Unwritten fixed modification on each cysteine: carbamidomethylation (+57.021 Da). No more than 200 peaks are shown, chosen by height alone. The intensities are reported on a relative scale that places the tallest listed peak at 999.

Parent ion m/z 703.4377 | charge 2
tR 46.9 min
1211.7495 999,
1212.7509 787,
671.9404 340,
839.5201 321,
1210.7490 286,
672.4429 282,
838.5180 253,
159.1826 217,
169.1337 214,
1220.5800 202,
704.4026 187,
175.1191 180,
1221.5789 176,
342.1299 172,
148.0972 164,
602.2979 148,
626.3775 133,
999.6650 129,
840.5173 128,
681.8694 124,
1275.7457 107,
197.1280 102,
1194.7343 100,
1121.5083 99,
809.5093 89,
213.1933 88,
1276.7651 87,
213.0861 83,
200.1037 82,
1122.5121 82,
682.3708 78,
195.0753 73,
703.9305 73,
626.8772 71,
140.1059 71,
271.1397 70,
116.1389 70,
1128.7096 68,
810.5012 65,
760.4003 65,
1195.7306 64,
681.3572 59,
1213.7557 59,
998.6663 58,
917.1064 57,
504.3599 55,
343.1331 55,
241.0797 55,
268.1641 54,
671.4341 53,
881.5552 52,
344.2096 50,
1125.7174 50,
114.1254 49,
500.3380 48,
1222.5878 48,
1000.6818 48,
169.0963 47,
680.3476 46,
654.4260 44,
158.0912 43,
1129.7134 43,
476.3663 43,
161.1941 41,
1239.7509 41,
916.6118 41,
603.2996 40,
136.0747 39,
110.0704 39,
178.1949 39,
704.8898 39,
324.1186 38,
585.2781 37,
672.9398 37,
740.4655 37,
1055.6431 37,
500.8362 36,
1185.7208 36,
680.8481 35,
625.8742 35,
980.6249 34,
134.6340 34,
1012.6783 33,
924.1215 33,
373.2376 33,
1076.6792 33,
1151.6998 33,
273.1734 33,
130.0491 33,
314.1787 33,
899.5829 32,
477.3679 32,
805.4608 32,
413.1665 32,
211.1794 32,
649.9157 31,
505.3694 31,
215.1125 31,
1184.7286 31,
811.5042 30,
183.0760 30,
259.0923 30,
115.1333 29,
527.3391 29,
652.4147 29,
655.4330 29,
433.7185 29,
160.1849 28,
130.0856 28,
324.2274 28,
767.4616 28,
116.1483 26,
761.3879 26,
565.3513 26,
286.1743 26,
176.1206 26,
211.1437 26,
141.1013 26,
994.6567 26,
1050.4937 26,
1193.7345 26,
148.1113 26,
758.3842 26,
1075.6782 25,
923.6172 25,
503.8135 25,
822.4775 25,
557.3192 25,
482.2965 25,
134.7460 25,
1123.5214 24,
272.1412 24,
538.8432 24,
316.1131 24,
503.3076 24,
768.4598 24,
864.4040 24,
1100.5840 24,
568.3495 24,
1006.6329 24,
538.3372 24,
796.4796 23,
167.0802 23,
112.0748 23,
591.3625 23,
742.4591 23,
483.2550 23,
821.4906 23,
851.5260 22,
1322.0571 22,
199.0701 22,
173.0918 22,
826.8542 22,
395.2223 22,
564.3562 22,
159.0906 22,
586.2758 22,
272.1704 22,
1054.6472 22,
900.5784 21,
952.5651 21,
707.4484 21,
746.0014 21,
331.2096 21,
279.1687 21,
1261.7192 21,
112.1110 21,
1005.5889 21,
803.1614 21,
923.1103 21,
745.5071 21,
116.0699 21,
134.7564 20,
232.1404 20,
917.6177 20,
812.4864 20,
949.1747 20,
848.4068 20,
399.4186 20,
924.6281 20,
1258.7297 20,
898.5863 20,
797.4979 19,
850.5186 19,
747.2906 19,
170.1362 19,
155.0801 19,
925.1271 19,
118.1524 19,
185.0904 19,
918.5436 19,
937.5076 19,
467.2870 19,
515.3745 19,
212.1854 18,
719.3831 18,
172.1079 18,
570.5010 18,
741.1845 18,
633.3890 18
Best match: (me2+4)-VM(ox)EK(me2+4)PSPLLVGR (40%)
Peak assignments: 158.0912 -> y1-NH3 | 175.1191 -> y1 | 176.1206 -> y1 iso1 | 215.1125 -> y2-NH3 | 232.1404 -> y2 | 279.1687 -> b2 | 314.1787 -> y3-NH3 | 331.2096 -> y3 | 344.2096 -> b3-CH4SO | 504.3599 -> b4-CH4SO | 538.3372 -> b9++ | 538.8432 -> b9++ iso1 | 564.3562 -> y10++ | 654.4260 -> y6 | 655.4330 -> y6 iso1 | 821.4906 -> y8-NH3 | 838.5180 -> y8 | 898.5863 -> b8-CH4SO | 998.6663 -> y9 | 1075.6782 -> b9 | 1076.6792 -> b9 iso1 | 1210.7490 -> y11-CH4SO

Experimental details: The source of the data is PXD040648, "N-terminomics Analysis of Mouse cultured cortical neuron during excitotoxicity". Species of origin: Mus musculus. Experimental condition: strain: C57BL/6; material: primary cortical neurons (embryonic, 7 days in vitro); medium: neurobasal medium with B27; extract: N-terminal peptide enrichment (TAILS); fraction: fraction 2. The peptides come from proteins digested with trypsin. MS2 spectra: HCD, acquired on LTQ Orbitrap.